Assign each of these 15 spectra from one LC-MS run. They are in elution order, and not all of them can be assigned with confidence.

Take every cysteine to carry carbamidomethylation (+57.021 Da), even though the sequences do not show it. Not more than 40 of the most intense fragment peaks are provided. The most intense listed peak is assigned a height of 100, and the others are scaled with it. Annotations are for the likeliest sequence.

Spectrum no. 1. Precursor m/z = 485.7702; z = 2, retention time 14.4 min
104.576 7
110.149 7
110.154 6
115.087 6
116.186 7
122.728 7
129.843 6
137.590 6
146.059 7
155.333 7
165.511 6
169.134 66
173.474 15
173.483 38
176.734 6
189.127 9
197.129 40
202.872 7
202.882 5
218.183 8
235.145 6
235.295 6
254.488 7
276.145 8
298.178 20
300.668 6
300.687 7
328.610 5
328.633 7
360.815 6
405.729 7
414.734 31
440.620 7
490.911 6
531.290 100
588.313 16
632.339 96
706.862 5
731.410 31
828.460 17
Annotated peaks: a2 115.09 | internal PV-CO 169.13 | internal PV 197.13 | internal PVT 298.18 | y8-H2O²⁺ 405.73 | y8²⁺ 414.73 | y5 531.29 | y6 632.34 | y7 731.41 | y8 828.46
Rank 1: AAPVTPATSR
Confidence in the match: high

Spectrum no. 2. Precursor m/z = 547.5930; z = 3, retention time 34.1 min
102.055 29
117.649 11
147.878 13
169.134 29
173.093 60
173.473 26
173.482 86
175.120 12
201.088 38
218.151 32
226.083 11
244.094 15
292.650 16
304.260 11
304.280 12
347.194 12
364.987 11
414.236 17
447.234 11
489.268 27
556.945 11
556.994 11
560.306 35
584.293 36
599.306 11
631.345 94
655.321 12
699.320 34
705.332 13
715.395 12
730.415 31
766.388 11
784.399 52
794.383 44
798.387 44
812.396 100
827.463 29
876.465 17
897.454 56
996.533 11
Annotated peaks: imm. E 102.06 | a2 173.09 | y1 175.12 | b2 201.09 | y5²⁺ 292.65 | y4 447.23 | y5 584.29 | y11²⁺ 599.31 | y6 699.32 | y7 798.39 | y8 897.45 | y9 996.53
Rank 1: AENESNVVVDHGQSR
Confidence in the match: very high
Likely also present: EAPRAESAPVAAAAEAK, 3+, precursor 546.95. Ions: y2 218.15 | y3 347.19 | y5 489.27 | y6 560.31 | y7 631.35 | y8 730.42 | b8 812.40 | y9 827.46

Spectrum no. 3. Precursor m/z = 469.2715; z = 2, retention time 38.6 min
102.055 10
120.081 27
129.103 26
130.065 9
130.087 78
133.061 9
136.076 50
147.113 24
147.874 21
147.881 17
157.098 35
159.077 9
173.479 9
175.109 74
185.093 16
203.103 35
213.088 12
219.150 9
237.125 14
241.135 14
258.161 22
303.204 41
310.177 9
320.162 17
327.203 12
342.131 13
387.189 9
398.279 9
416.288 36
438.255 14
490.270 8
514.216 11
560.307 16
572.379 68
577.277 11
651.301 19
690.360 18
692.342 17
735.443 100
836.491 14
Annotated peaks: y1-H2O 129.10 | y1-NH3 130.09 | imm. Y 136.08 | y1 147.11 | internal GV 157.10 | a2 175.11 | b2-H2O 185.09 | b2 203.10 | y3 303.20 | internal YGV 320.16 | internal GVIG 327.20 | y4-H2O 398.28 | y4 416.29 | y6 572.38 | y7 735.44 | y8 836.49
Rank 1: TTYGVIGVK
Confidence in the match: very high

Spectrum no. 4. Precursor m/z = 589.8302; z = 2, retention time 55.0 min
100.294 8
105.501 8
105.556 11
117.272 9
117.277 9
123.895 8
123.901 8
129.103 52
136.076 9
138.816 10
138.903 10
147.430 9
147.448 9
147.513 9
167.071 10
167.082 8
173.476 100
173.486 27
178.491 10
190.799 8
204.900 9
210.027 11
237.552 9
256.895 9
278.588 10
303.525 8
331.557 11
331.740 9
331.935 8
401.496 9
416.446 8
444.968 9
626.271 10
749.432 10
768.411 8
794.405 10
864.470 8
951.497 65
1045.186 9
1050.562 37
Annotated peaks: imm. Y 136.08 | y6 749.43 | y7 864.47 | y8 951.50 | y9 1050.56
Rank 1: KVSDYAVQLR
Confidence in the match: high

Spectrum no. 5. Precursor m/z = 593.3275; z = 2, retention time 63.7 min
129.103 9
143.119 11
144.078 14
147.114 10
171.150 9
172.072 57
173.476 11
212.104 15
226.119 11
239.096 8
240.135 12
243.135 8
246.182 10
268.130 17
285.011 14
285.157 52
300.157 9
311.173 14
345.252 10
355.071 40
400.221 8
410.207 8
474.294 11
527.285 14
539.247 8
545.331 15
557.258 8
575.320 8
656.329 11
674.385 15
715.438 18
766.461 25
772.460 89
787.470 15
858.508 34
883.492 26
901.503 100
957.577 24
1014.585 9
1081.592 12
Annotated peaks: y1-H2O 129.10 | a2 144.08 | y1 147.11 | b2 172.07 | internal LE 243.14 | y2 246.18 | b3-NH3 268.13 | b3 285.16 | internal GLE 300.16 | y3 345.25 | y4 474.29 | y5 545.33 | y7 715.44 | y8 772.46 | y9-H2O 883.49 | y9 901.50 | y10 1014.59
Rank 1: NGLEGGLAEVVK
Confidence in the match: very high

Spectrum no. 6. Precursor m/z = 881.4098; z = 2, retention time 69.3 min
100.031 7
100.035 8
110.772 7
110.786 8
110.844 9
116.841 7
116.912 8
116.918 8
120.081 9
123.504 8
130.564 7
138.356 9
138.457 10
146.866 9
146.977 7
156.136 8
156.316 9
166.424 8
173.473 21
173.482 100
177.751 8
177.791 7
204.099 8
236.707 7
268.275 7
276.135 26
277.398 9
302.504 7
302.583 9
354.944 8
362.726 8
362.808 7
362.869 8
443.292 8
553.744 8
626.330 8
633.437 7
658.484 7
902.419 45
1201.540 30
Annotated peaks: imm. F 120.08 | b3 276.14 | y10 902.42 | y13 1201.54
Rank 1: GAFVWGQNPCAGGANAGK
Confidence in the match: low

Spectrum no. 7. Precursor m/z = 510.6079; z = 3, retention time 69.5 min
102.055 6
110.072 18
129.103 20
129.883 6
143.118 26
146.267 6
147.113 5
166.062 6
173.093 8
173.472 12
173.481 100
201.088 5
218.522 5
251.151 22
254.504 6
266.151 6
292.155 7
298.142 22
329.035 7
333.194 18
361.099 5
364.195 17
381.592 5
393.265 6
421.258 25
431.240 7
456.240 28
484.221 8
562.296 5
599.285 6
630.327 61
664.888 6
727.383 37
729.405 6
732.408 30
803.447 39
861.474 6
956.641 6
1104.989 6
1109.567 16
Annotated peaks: imm. E 102.06 | imm. H 110.07 | y1-H2O 129.10 | a2 143.12 | y1 147.11 | internal AE-CO 173.09 | internal AE 201.09 | internal LH 251.15 | internal APP 266.15 | internal PAE 298.14 | y2 333.19 | y6²⁺ 364.20 | a4 393.27 | b4 421.26 | internal PAEW 484.22 | y5 630.33 | y6 727.38 | b7 732.41 | b8 803.45 | y10 1109.57
Rank 1: AVLHPVDAPPAEWK
Confidence in the match: high

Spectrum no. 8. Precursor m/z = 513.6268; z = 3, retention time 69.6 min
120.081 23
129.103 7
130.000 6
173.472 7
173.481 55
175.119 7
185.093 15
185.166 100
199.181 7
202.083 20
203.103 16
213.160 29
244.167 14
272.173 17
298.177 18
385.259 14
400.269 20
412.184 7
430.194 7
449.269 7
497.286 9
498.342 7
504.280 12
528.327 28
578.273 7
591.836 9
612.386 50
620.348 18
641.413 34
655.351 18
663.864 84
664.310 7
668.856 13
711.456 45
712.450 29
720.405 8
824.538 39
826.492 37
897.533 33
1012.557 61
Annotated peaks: y1-H2O 129.10 | a2 185.17 | internal SGG 202.08 | b2 213.16 | y2 244.17 | y3 400.27 | y8²⁺ 449.27 | y4 528.33 | y11²⁺ 591.84 | y12²⁺ 620.35 | y5 641.41 | y13-NH3²⁺ 655.35 | y13²⁺ 663.86 | y6 712.45 | y14²⁺ 720.41 | y7 826.49 | y8 897.53 | y9 1012.56
Rank 1: VLSGGLDANALQRPK
Confidence in the match: very high

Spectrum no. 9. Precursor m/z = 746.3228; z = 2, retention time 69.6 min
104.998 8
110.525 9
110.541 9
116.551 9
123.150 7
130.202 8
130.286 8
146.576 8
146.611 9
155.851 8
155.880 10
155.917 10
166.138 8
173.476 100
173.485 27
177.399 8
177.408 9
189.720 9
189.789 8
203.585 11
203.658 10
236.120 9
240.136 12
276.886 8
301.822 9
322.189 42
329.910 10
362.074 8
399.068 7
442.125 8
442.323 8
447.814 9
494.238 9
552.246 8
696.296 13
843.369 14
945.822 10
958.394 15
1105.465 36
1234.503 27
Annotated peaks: b3-H2O 240.14 | y2 322.19 | y4 494.24 | y6 696.30 | y7 843.37 | y8 958.39 | y9 1105.47 | y10 1234.50
Rank 1: GTVEFDFSDGDFR
Confidence in the match: very high

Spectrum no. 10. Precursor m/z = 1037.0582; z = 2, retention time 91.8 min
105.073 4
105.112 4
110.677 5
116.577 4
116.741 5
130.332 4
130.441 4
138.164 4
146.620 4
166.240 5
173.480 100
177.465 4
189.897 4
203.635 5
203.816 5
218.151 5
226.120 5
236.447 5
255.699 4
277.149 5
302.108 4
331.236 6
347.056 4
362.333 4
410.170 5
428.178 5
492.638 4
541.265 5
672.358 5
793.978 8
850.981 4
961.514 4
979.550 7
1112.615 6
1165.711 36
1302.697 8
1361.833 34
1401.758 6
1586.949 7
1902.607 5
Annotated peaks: y2 218.15 | y3 331.24 | b6-H2O 541.27 | b7 672.36 | y17²⁺ 850.98 | y10 961.51 | y20²⁺ 979.55 | b11 1112.62 | y13 1302.70 | y14 1401.76
Rank 1: DSGISVIVGQRPGGANYALAK
Confidence in the match: high

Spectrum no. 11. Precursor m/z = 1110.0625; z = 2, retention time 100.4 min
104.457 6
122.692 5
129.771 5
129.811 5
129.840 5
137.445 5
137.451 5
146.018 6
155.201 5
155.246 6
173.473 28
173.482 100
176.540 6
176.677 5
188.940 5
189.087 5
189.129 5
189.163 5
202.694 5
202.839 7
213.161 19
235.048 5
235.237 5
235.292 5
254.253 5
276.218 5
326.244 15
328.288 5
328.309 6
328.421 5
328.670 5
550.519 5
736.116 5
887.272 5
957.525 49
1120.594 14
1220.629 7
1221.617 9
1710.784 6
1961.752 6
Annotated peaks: b2 213.16 | b3 326.24 | y9 957.53 | y10 1120.59
Rank 1: VIILACENDAYPALDMAALR
Confidence in the match: low

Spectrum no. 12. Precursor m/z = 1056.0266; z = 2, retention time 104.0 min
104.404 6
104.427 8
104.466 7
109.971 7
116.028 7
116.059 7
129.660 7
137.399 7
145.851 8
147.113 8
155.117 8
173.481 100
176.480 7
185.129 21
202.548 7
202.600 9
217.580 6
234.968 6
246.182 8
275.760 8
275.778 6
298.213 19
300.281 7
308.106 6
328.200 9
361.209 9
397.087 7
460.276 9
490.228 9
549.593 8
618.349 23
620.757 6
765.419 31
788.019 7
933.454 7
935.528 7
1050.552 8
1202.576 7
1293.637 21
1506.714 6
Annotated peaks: y1 147.11 | b2 185.13 | y2 246.18 | b3 298.21 | y3 361.21 | y4 460.28 | y6 618.35 | y7 765.42 | b8 933.45 | y9 935.53 | y10 1050.55 | y12 1293.64
Rank 1: IALFCNVDQDAVFSAVDVK
Confidence in the match: very high

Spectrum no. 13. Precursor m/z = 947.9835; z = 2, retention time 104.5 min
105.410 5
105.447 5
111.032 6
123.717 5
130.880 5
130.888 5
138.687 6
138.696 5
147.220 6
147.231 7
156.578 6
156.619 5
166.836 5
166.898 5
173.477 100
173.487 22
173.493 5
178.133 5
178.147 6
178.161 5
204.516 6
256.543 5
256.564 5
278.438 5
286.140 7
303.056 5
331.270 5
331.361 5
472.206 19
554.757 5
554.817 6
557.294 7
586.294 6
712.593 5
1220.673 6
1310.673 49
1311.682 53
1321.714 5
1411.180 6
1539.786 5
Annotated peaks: b5 472.21 | y12 1310.67 | y12 isotope 1311.68
Rank 1: ADGLDIPYDYLVVAAGSR
Confidence in the match: low

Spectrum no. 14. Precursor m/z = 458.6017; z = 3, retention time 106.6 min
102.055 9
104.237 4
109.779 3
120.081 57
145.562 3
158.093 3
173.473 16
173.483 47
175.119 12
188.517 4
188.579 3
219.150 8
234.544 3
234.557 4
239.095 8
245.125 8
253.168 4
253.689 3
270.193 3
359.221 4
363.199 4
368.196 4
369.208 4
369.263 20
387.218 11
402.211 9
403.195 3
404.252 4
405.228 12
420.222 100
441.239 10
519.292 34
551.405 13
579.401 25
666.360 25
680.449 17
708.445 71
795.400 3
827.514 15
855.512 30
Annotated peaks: imm. E 102.06 | imm. F 120.08 | y1-NH3 158.09 | y1 175.12 | y2-NH3 245.13 | b2-NH3 253.17 | b2 270.19 | y3 363.20 | b3 369.26 | y4-H2O 402.21 | y4-NH3 403.20 | y4 420.22 | y5 519.29 | a5 551.41 | b5 579.40 | y6 666.36 | a6 680.45 | b6 708.45 | y7 795.40 | a7 827.51 | b7 855.51
Rank 1: IRVPLEFVGTSR
Confidence in the match: very high

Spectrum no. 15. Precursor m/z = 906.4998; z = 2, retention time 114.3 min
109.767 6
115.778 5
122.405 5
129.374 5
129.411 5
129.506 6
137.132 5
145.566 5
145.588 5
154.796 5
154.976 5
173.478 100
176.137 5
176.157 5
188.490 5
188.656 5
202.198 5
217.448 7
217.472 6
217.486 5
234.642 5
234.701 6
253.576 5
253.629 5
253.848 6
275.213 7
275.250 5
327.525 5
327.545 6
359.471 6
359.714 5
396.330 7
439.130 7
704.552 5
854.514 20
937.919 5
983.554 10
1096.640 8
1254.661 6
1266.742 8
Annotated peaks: y8 854.51 | y9 983.55 | y10 1096.64 | y12 1266.74
Rank 1: MLATEGLLEPLLDAGIR
Confidence in the match: high

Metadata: Species sampled: Nitratidesulfovibrio vulgaris str. Hildenborough. The sample: strain: Hildenborough DSM 644; material: whole cell pellet; treatment: no sulfamethoxazole; dose: 0 µM; medium: hydrogen, acetate, sulfate; time: day 31, late stationary phase; extract: tryptic digest of crude extract. The digesting enzyme was trypsin. MS/MS on Orbitrap Fusion, fragmentation by HCD.